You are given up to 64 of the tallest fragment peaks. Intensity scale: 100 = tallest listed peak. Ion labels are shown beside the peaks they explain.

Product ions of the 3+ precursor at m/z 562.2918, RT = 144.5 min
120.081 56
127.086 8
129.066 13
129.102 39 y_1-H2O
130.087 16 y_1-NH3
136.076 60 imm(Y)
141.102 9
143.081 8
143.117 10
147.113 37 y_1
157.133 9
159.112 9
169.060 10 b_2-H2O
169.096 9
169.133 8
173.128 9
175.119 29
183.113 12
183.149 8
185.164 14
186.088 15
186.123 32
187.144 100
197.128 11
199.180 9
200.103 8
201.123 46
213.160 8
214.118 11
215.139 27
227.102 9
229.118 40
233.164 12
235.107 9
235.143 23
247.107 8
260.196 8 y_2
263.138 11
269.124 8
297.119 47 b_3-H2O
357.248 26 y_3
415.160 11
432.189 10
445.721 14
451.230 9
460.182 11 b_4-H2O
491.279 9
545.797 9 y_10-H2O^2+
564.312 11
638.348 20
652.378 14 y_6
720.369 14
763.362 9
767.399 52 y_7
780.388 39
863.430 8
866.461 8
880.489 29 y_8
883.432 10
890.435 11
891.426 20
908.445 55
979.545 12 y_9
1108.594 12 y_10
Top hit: EGQYVEVLDSAHPLK (0.99)
Mods: none; Chemical formula: C75H117N19O25; Monoisotopic mass: 1683.8468 Da; Mass error: +4.0 ppm; Matched intensity: 31%; Cleavages seen: 8 of 14; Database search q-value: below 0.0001; Source protein: Obscurin isoform X1 (obscnb, A0AC58ISB4); Residues: 5623-5637; Neutral mass: 1683.854 Da; Stretches of unproven order: E1-V5, S10-H12

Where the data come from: The sample analysed here came from Danio rerio. Conditions of this sample: material: whole brain homogenate. Protease used: trypsin. Data were collected on Q Exactive.